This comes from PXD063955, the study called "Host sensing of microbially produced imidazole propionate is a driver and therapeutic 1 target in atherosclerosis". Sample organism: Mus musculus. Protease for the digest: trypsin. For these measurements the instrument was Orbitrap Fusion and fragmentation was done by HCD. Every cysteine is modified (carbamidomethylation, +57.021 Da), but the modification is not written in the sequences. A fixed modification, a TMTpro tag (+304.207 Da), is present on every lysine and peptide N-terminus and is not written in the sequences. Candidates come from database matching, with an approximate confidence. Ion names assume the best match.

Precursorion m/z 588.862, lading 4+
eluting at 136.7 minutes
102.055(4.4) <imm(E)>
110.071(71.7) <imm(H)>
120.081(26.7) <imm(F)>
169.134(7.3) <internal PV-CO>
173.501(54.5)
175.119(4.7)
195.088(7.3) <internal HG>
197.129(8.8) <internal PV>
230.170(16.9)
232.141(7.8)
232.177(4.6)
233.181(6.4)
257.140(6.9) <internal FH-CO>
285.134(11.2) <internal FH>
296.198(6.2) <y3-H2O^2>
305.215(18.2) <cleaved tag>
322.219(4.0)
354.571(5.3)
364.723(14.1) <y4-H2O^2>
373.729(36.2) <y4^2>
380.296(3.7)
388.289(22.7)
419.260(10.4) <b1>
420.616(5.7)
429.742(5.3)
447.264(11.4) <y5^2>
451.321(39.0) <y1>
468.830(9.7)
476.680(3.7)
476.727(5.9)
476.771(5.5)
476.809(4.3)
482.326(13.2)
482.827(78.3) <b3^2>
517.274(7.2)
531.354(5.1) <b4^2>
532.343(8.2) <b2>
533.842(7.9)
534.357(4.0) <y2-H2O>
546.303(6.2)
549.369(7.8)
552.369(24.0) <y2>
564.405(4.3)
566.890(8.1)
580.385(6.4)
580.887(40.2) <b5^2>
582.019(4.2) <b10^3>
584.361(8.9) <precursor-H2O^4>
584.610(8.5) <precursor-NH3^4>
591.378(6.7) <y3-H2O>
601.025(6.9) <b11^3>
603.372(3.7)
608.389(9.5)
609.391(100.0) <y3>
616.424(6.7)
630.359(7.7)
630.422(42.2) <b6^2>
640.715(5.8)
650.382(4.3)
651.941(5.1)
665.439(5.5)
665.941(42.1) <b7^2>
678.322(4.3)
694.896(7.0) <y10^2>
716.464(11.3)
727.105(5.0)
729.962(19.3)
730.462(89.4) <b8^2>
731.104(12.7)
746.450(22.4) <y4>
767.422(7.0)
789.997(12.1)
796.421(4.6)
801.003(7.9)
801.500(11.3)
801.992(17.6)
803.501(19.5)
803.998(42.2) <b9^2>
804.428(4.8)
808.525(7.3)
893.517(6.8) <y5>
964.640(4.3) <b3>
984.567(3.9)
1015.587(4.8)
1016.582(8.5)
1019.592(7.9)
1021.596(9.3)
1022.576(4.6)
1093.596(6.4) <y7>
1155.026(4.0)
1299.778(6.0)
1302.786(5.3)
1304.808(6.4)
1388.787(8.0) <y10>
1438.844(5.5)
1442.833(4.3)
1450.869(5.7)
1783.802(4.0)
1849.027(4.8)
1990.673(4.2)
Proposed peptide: NLKPVVAEFHGTK, confident
Elemental formula: C90[13C]21H181N21[15N]6O27
Theoretical neutral mass: 2351.4147 Da
Matched intensity: 62%
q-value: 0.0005
Cleavage: one end was not made by the enzyme
Order taken from the database: none